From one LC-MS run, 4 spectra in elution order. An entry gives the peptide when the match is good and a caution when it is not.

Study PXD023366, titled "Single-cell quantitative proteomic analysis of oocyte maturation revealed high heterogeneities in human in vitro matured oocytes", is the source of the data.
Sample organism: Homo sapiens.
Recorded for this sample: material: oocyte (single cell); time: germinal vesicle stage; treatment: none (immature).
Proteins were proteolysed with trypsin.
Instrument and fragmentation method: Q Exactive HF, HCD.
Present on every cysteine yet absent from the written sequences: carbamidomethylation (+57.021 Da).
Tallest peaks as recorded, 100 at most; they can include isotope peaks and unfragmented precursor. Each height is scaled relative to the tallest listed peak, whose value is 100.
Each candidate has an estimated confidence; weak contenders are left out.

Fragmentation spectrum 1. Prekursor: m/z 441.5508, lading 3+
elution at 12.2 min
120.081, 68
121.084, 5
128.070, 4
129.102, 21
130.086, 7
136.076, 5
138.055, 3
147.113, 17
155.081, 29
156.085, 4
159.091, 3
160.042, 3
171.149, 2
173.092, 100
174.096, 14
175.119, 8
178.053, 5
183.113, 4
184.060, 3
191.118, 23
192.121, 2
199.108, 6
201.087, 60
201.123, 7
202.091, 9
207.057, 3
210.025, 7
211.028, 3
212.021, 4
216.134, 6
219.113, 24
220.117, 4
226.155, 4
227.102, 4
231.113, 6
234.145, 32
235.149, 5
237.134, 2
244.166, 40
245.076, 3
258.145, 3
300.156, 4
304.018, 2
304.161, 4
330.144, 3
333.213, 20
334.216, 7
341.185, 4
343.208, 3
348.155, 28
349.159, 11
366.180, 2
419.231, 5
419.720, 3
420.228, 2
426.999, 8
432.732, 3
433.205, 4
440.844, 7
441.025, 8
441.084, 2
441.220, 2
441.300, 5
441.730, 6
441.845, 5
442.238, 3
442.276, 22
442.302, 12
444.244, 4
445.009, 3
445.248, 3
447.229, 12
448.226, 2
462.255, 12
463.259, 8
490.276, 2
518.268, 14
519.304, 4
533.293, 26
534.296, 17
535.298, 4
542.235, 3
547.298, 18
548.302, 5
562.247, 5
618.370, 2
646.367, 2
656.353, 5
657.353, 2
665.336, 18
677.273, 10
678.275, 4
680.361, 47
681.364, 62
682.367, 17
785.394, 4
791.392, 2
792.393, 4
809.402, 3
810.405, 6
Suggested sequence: RVSFGVDEEER
Confidence in the match: 90%
Labelled peaks:
120.081	b2-NH3++
175.119	y1
304.161	y2
343.208	b3
433.205	y3
490.276	b4
519.304	a5
547.298	b5
548.302	b5 M+1
562.247	y4
618.370	a6
646.367	b6
677.273	y5
678.275	y5 M+1
Probable second peptide in the scan: AFFAGSQR, 2+, precursor 442.23. Ions: b2 219.113, b3 366.180, y4 447.229, y5 518.268, y6 665.336

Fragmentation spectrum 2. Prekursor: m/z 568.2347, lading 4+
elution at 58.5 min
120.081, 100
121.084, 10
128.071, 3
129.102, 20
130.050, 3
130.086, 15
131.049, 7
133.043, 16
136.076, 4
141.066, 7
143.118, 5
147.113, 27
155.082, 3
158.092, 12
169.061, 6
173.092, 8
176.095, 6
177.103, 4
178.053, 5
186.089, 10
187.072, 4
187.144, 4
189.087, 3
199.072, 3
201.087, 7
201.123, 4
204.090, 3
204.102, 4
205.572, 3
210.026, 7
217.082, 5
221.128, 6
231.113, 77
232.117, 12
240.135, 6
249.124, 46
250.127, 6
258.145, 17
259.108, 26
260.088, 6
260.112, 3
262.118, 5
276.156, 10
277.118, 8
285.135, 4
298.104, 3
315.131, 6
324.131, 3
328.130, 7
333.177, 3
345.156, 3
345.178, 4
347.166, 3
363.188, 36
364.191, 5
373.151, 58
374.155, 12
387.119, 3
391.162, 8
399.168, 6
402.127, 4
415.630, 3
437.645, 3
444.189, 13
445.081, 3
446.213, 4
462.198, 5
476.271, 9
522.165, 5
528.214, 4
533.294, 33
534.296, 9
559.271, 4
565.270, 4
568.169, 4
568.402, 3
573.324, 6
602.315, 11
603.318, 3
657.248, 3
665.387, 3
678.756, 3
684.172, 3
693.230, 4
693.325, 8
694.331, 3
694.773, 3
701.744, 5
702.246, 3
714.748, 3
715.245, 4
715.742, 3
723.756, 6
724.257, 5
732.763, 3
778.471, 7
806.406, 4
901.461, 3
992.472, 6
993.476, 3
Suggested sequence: no peptide assigned

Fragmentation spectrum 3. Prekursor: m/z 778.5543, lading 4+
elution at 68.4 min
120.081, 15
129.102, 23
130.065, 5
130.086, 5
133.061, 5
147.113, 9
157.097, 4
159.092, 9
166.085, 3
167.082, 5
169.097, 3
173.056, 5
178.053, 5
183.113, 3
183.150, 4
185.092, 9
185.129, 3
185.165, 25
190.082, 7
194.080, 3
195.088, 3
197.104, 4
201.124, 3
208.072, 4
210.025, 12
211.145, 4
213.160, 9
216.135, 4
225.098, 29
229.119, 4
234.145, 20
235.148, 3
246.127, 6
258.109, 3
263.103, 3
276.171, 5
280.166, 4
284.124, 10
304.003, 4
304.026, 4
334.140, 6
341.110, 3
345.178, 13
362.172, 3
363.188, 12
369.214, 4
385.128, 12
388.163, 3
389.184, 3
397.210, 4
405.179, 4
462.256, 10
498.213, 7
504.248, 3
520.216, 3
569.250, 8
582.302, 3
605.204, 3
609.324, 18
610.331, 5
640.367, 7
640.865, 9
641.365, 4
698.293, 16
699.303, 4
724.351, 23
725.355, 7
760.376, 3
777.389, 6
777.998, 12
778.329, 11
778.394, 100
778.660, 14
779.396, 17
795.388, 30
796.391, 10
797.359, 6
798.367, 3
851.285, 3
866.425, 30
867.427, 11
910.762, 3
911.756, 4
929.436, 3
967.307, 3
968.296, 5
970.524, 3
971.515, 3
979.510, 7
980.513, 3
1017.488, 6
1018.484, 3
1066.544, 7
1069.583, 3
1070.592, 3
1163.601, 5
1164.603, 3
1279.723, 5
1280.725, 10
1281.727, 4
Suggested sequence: not identified

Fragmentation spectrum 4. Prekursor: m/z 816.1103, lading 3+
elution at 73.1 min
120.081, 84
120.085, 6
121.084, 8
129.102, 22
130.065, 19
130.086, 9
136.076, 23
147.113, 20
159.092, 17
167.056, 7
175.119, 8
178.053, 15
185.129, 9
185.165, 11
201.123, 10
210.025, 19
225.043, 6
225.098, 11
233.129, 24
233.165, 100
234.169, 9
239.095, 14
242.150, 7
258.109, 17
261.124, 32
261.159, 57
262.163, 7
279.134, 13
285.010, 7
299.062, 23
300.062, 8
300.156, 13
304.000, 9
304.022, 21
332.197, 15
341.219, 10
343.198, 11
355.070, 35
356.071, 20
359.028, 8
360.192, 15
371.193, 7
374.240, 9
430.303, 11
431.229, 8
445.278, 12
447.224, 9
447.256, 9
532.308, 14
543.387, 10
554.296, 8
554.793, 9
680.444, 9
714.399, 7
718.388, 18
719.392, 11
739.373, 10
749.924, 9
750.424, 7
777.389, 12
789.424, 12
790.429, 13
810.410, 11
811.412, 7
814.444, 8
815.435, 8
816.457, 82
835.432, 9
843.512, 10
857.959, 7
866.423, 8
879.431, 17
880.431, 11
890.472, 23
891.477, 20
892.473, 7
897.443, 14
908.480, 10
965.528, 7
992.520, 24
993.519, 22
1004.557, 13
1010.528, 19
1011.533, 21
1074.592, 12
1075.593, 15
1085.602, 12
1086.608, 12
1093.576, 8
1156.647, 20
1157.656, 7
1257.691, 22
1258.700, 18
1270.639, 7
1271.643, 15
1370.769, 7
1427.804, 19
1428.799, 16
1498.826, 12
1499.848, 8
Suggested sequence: unknown